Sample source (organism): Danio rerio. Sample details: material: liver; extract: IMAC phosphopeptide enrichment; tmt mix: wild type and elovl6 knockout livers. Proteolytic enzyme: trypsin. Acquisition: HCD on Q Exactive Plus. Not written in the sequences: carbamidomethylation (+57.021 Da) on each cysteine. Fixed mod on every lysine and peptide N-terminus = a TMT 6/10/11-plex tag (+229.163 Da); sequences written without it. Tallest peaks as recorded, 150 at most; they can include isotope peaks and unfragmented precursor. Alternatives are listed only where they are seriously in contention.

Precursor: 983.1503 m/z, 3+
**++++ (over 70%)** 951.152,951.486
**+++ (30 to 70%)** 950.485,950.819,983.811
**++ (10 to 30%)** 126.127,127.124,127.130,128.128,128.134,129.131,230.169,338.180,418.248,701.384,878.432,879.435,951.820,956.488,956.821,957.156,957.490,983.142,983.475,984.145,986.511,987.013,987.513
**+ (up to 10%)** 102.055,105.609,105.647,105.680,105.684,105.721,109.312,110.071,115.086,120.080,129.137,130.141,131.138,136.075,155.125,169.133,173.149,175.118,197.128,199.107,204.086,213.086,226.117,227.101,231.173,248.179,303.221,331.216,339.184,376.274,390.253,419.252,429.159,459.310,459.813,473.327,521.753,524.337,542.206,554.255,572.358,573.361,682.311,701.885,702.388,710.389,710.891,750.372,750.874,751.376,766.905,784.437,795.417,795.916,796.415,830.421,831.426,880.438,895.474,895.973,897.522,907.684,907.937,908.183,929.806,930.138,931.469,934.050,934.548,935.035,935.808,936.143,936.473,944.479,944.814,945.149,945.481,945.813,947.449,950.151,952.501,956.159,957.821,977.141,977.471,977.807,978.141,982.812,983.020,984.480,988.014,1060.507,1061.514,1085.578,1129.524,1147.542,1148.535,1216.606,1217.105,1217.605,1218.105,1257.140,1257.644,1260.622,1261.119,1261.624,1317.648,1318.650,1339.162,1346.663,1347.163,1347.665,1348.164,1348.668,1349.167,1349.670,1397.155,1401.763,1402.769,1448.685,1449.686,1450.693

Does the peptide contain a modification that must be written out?
Modified: yes (phosphorylation on S14).

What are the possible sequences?
TSPWETESIGMPKS[Phospho]PVQSEYR (0.99)

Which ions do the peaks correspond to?
imm E: 102.055
reporter: 126.127
reporter: 127.124
reporter: 127.130
reporter: 128.128
reporter: 128.134
reporter: 129.131
reporter: 129.137
reporter: 130.141
reporter: 131.138
imm Y: 136.075
int(PV-CO): 169.133
y1: 175.118
int(PV): 197.128
tag ion: 230.169
tag ion isotope: 231.173
a1: 303.221
b1: 331.216
y2: 338.180
y2 isotope: 339.184
a2: 390.253
b2: 418.248
b2 isotope: 419.252
y4: 554.255
y5: 682.311
b4: 701.384
b4 isotope: 702.388
y10^2+: 750.372
y10^2+ isotope: 750.874
y10^2+ 2nd isotope: 751.376
y11-H3PO4^2+: 766.905
y12-H3PO4^2+: 795.417
y12-H3PO4^2+ isotope: 795.916
y12-H3PO4^2+ 2nd isotope: 796.415
b5: 830.421
b5 isotope: 831.426
y7: 878.432
y7 isotope: 879.435
y7 2nd isotope: 880.438
y14-H3PO4^2+: 895.474
y14-H3PO4^2+ isotope: 895.973
b6: 931.469
y8-H3PO4: 947.449
p-H3PO4^3+: 950.485
p-H3PO4^3+ isotope: 950.819
p-H3PO4^3+ 2nd isotope: 951.152
p-H3PO4^3+ 3rd isotope: 951.486
p-H2O^3+: 977.141
p-H2O^3+ isotope: 977.471
p-H2O^3+ 2nd isotope: 977.807
p-H2O^3+ 3rd isotope: 978.141
p^3+: 983.142
p^3+ isotope: 983.475
p^3+ 2nd isotope: 983.811
p^3+ 3rd isotope: 984.145
b14-H3PO4^2+: 986.511
b14-H3PO4^2+ isotope: 987.013
b14-H3PO4^2+ 2nd isotope: 987.513
b14-H3PO4^2+ 3rd isotope: 988.014
b7: 1060.507
b7 isotope: 1061.514
b8-H2O: 1129.524
b8: 1147.542
y19-H3PO4^2+: 1216.606
y19-H3PO4^2+ isotope: 1217.105
y19-H3PO4^2+ 2nd isotope: 1217.605
y19-H3PO4^2+ 3rd isotope: 1218.105
b9: 1260.622
b9 isotope: 1261.624
b10: 1317.648
b10 isotope: 1318.650
y10-H3PO4: 1401.763
y10-H3PO4 isotope: 1402.769
b11: 1448.685
b11 isotope: 1449.686
b11 2nd isotope: 1450.693

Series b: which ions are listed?
b1, b2, b4, b5, b6, b7, b8, b9, b10 and b11.